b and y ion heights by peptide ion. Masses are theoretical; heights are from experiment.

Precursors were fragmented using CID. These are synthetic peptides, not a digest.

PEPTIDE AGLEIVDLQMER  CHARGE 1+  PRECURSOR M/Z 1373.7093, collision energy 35
BEGIN PEAKS
484.277 [0.01] = b5
563.261 [0.02] = y4
583.345 [0.02] = b6
676.345 [1.00] = y5
698.372 [0.05] = b7
791.372 [0.04] = y6
811.456 [0.04] = b8
939.515 [0.02] = b9
1003.524 [0.14] = y8
1070.555 [0.02] = b10
1245.651 [0.02] = y10
END PEAKS

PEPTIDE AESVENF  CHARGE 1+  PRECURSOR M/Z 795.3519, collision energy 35
BEGIN PEAKS
280.129 [0.11] = y2
288.119 [0.04] = b3
387.187 [0.15] = b4
409.172 [0.41] = y3
508.240 [0.14] = y4
516.230 [0.59] = b5
595.272 [0.91] = y5
630.273 [1.00] = b6
724.315 [0.03] = y6
END PEAKS

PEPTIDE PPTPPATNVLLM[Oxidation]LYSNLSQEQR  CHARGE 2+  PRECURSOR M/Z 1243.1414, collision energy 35
BEGIN PEAKS
432.220 [0.02] = y3
560.279 [0.04] = y4
561.303 [0.02] = b6
647.311 [0.11] = y5
662.351 [0.03] = b7
760.395 [0.07] = y6
776.394 [0.02] = b8
805.914 [0.01] = y13 2+
874.438 [0.10] = y7
875.462 [0.07] = b9
912.470 [0.01] = y15 2+
961.470 [0.23] = y8
988.546 [0.07] = b10
998.512 [0.02] = y17 2+
1047.038 [0.02] = y18 2+
1095.565 [1.00] = y19 2+
1101.630 [0.08] = b11
1124.533 [0.21] = y9
1146.089 [0.13] = y20 2+
1194.615 [0.05] = y21 2+
1237.617 [0.03] = y10
1361.750 [0.02] = b13
1384.653 [0.12] = y11
1497.737 [0.11] = y12
1524.813 [0.04] = b14
1610.821 [0.10] = y13
1611.845 [0.13] = b15
1709.889 [0.03] = y14
1823.932 [0.04] = y15
1838.972 [0.01] = b17
1924.980 [0.02] = y16
1926.004 [0.04] = b18
END PEAKS

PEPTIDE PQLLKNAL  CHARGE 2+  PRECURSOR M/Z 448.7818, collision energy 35
BEGIN PEAKS
132.102 [0.01] = y1
203.139 [0.04] = y2
226.119 [0.64] = b2
317.182 [0.06] = y3
339.203 [0.50] = b3
347.716 [0.02] = b6 2+
383.235 [0.37] = b7 2+
400.255 [0.04] = y7 2+
452.287 [0.11] = b4
558.361 [0.35] = y5
580.382 [0.14] = b5
671.445 [1.00] = y6
694.425 [0.03] = b6
765.462 [0.10] = b7
799.504 [0.09] = y7
END PEAKS

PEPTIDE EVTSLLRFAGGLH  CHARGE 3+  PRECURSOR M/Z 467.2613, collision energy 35
BEGIN PEAKS
156.077 [0.01] = y1
227.624 [0.02] = y5 2+
229.118 [0.05] = b2
301.158 [0.04] = y6 2+
326.182 [0.05] = y3
330.166 [0.01] = b3
379.209 [0.35] = y7 2+
383.204 [0.68] = y4
400.237 [0.02] = b7 2+
417.198 [0.09] = b4
435.751 [1.00] = y8 2+
454.241 [0.14] = y5
492.293 [0.36] = y9 2+
509.290 [0.02] = b9 2+
530.282 [0.03] = b5
535.809 [0.31] = y10 2+
537.801 [0.03] = b10 2+
586.333 [0.33] = y11 2+
601.309 [0.19] = y6
622.854 [0.08] = b12 2+
635.867 [0.02] = y12 2+
643.366 [0.10] = b6
END PEAKS

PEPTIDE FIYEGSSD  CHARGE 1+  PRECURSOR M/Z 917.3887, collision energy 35
BEGIN PEAKS
261.160 [0.02] = b2
365.130 [0.04] = y4
424.223 [0.08] = b3
494.173 [0.38] = y5
553.266 [0.38] = b4
610.287 [0.27] = b5
657.236 [1.00] = y6
697.319 [0.47] = b6
770.320 [0.05] = y7
784.351 [0.36] = b7
END PEAKS